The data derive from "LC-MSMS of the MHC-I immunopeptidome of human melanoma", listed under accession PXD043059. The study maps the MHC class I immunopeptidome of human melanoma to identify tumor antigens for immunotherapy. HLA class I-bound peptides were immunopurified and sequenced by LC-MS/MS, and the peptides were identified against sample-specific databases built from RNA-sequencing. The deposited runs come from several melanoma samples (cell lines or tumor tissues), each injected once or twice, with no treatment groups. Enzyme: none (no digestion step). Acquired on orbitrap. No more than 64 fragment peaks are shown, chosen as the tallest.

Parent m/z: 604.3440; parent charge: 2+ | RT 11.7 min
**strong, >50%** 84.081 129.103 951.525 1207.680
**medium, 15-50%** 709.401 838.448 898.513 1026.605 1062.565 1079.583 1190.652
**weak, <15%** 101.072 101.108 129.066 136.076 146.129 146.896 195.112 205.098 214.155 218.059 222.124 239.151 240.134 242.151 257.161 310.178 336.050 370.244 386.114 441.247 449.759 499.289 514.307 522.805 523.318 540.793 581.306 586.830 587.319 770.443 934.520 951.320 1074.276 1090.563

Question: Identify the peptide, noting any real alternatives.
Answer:
* KQIEKRDKY, 99%

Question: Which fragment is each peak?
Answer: 310.178 y2, 581.306 y4, 709.401 y5, 838.448 y6, 951.525 y7, 1079.583 y8, 257.161 b2, 370.244 b3, 499.289 b4, 898.513 b7, 449.759 b7 2+, 1026.605 b8, 1062.565 y8-NH3, 239.151 b2-H2O, 240.134 b2-NH3, 441.247 b7-NH3 2+, 101.108 a1, 1207.680 parent, 214.155 internal QI-CO, 242.151 internal QI, 84.081 imm K-NH3, 101.072 imm Q, 136.076 imm Y

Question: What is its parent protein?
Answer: Pre-mRNA-splicing factor SYF2 (SYF2, O95926), residues 188 to 196.